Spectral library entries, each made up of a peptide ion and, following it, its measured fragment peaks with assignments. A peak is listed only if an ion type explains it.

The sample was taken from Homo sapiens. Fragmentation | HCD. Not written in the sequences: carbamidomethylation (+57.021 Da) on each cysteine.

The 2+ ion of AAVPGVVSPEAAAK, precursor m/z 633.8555
- 115.087,6.63 "a2"
- 127.087,6.50 "int. PG-28"
- 129.102,17.79 "y1-18"
- 130.086,5.55 "y1-17"
- 143.082,23.78 "b2"
- 147.113,13.06 "y1"
- 155.081,47.68 "int. PG"
- 197.128,15.12 "int. VP"
- 218.150,6.57 "y2"
- 242.150,12.61 "b3"
- 254.150,52.93 "int. VPG"
- 272.124,5.95 "int. EAA"
- 353.218,16.02 "int. VPGV"
- 360.224,6.84 "y4"
- 396.225,5.42 "b5"
- 513.285,100.00 "y11^2"
- 586.316,35.94 "y6"
- 673.351,57.86 "y7"
- 772.419,56.49 "y8"
- 871.488,14.87 "y9"
- 928.508,35.72 "y10"
- 1025.562,54.15 "y11"
Confidence: high, 99%

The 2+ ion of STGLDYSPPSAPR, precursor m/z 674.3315
- 136.076,5.13 "immonium Y"
- 143.118,4.60 "int. GL-28"
- 161.092,4.14 "a2"
- 171.077,5.92 "b2-18"
- 171.113,2.59 "int. GL"
- 189.087,8.26 "b2"
- 228.098,24.93 "b3-18"
- 246.109,14.99 "b3"
- 251.102,2.62 "int. YS"
- 255.145,7.17 "y2-17"
- 272.172,9.86 "y2"
- 286.140,9.33 "int. GLD"
- 312.677,8.91 "y6^2"
- 331.198,11.65 "a4"
- 359.191,2.21 "b4"
- 387.187,2.49 "int. TGLD"
- 456.208,7.24 "b5-18"
- 474.220,6.38 "b5"
- 527.295,8.36 "y5"
- 624.347,100.00 "y6"
- 711.378,59.00 "y7"
- 874.441,40.89 "y8"
- 989.469,48.08 "y9"
- 1102.555,5.88 "y10"
- 1159.570,9.63 "y11"
Confidence: high, 99%

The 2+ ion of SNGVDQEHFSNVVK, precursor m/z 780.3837
- 129.103,74.48 "y1-18"
- 130.087,52.69 "y1-17"
- 147.114,68.78 "y1"
- 202.084,78.05 "b2"
- 228.171,15.46 "y2-18"
- 246.182,55.34 "y2"
- 258.108,14.42 "int. QE"
- 259.105,100.00 "b3"
- 340.161,13.22 "b4-18"
- 358.172,14.13 "b4"
- 459.299,15.06 "y4"
- 546.328,59.31 "y5"
- 601.792,38.92 "y10^2"
- 693.397,58.71 "y6"
- 830.462,66.69 "y7"
- 959.490,47.95 "y8"
- 1014.437,21.75 "b9"
- 1070.522,13.16 "y9-17"
- 1087.554,19.15 "y9"
- 1202.593,83.39 "y10"
- 1215.500,43.78 "b11"
- 1297.568,18.52 "b12-17"
- 1314.574,19.99 "b12"
Confidence: high, 99%

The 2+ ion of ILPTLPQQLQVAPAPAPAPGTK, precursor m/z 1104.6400
- 181.097,27.98 "int. PT-18"
- 199.108,11.57 "int. PT"
- 199.181,6.40 "a2"
- 226.119,7.09 "int. PQ"
- 227.175,14.16 "b2"
- 294.180,35.60 "int. LPT-18"
- 312.192,12.48 "int. LPT"
- 341.219,6.23 "int. LQV"
- 354.177,14.90 "int. PQQ"
- 402.235,58.50 "y4"
- 407.266,17.57 "b4-18"
- 425.276,29.81 "b4"
- 467.261,17.69 "int. LPQQ"
- 520.352,19.52 "b5-18"
- 538.362,14.49 "b5"
- 570.326,43.82 "y6"
- 595.319,14.70 "int. PQQLQ"
- 694.386,14.61 "int. PQQLQV"
- 738.415,42.48 "y8"
- 835.963,49.02 "y17^2"
- 892.504,13.17 "y18^2"
- 906.503,100.00 "y10"
- 977.546,63.33 "y11"
- 991.556,45.68 "y20^2"
- 1076.607,29.13 "y12"
- 1187.648,26.32 "y13-17"
- 1204.674,16.37 "y13"
- 1231.739,5.08 "b11"
- 1317.756,16.66 "y14"
- 1670.929,67.63 "y17"
Confidence: high, 99%

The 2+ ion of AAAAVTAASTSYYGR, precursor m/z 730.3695
- 143.083,10.81 "b2"
- 201.125,5.19 "int. VT"
- 214.120,38.01 "b3"
- 242.152,4.59 "int. AAV"
- 257.163,9.63 "a4"
- 285.158,44.73 "b4"
- 313.188,10.57 "int. AAAV"
- 356.232,11.51 "a5"
- 384.228,8.87 "b5"
- 485.274,5.51 "b6"
- 538.303,5.37 "b7-18"
- 556.313,5.12 "b7"
- 558.273,5.64 "y4"
- 645.307,11.46 "y5"
- 746.355,11.54 "y6"
- 833.386,35.01 "y7"
- 904.423,49.90 "y8"
- 975.460,41.33 "y9"
- 1076.509,100.00 "y10"
- 1175.579,30.37 "y11"
- 1246.618,6.35 "y12"
Confidence: high, 99%